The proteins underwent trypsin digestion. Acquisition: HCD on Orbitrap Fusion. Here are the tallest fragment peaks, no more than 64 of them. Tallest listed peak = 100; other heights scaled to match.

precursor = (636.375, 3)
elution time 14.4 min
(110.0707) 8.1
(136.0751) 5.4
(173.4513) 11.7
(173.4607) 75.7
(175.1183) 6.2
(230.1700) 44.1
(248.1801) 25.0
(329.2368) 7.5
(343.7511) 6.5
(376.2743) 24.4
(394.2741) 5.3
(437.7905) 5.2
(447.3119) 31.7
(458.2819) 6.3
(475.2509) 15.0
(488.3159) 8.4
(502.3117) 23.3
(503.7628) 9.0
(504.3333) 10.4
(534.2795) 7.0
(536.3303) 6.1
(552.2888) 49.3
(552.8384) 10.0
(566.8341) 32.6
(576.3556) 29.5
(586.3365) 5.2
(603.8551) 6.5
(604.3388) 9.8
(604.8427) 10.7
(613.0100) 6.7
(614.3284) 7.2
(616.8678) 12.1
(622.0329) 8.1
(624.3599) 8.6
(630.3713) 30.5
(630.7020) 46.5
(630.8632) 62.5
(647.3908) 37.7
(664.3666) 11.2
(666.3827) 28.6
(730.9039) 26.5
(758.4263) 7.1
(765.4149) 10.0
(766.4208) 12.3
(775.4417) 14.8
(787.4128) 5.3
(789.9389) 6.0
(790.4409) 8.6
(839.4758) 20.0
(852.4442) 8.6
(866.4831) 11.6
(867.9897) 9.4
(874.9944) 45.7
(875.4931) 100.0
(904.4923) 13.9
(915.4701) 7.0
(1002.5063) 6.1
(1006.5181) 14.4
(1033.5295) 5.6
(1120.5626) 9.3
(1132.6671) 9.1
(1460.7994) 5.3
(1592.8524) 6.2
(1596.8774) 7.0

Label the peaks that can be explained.
630.8632 b7 2+; 630.7020 parent-NH3 3+; 230.1700 tag ion; 647.3908 y4; 566.8341 b6 2+; 447.3119 y2; 630.3713 parent-H2O 3+; 576.3556 y3; 666.3827 b8 2+; 730.9039 b9 2+; 376.2743 y1; 502.3117 b5 2+; 775.4417 y5; 904.4923 y6; 766.4208 b10 2+; 1120.5626 y8; 1132.6671 b6; 790.4409 y10 2+ iso1; 329.2368 b1; 758.4263 y5-NH3; 343.7511 b2 2+; 789.9389 y10 2+; 1033.5295 y7; 1460.7994 b9; 394.2741 b3 2+; 437.7905 b4 2+

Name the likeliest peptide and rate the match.
1. (tmt)-VK(tmt)TSEEQAEAK(tmt) 0.99

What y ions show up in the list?
y1, y2, y3, y4, y5, y6, y7, y8 and y10.

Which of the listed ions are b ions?
b1, b2, b3, b4, b5, b6, b7, b8, b9 and b10.

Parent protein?
Geranylgeranyl transferase type-2 subunit alpha (RABGGTA, Q92696), residues 7 to 17.

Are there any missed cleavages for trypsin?
The count is 1, after K2.